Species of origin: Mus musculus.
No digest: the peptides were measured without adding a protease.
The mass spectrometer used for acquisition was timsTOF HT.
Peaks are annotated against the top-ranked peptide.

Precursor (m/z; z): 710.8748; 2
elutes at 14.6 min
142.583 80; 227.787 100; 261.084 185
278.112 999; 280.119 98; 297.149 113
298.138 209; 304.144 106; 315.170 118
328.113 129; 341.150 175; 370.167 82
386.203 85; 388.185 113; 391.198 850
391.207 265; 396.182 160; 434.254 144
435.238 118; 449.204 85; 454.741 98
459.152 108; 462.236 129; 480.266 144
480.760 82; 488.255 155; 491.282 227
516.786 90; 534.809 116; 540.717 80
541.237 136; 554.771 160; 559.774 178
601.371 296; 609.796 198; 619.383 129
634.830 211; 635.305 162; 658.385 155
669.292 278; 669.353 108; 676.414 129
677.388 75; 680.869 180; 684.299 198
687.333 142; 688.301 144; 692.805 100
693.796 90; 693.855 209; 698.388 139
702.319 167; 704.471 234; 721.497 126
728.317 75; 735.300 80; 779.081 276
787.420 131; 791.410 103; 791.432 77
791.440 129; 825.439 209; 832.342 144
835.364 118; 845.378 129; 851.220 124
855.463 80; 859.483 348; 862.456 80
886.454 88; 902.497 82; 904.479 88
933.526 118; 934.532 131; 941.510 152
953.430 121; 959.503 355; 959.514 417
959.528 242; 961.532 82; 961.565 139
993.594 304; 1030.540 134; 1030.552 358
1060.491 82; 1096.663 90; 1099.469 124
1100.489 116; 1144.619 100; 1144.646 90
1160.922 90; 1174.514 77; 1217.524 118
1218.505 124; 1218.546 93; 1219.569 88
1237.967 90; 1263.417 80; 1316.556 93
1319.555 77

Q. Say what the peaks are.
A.
491.282  y5
619.383  y6 +K
791.432  y8 +DG
862.456  y9 +A
959.514  y10 +P
480.266  y10^2+
1030.552  y11 +A
278.112  b2 +YN
391.198  b3 +L
462.236  b4 +A
601.371  y6-H2O
658.385  y7-H2O
941.510  y10-H2O
261.084  b2-NH3
728.317  b7-NH3

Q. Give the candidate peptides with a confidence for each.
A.
1. YNLAPADGKLSGSK | high, 99%